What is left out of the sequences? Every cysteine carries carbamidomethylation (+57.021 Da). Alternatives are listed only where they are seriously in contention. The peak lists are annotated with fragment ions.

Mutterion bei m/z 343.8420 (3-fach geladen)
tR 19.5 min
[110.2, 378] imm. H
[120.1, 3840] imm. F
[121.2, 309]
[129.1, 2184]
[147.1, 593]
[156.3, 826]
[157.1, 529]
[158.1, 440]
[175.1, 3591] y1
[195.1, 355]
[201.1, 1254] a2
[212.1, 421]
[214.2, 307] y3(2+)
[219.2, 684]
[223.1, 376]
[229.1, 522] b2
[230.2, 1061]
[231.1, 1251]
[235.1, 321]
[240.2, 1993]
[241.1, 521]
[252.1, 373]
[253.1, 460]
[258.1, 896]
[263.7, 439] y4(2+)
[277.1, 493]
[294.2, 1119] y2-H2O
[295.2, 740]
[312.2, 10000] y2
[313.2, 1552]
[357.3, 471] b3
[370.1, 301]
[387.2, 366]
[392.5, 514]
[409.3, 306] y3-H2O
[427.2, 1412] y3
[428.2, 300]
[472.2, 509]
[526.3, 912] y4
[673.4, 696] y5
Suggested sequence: VEQFVDHR
Est. probability: 0.99
Mods: none; Elemental formula: C45H68N14O14; Calculated monoisotopic mass: 1028.5039 Da; Precursor error: +0.2 ppm; Intensity explained: 58%; Bonds covered: 6 of 7; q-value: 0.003; Residues whose order the peaks leave open: V1-E2

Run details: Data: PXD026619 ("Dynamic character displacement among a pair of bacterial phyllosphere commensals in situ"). Species in the dataset: Rhizobium sp. Leaf68 and Sphingomonas sp. Leaf257. The protein sample was treated with trypsin for digestion. Acquisition: HCD on Orbitrap Fusion. Fragment tolerance: 0.5 m/z.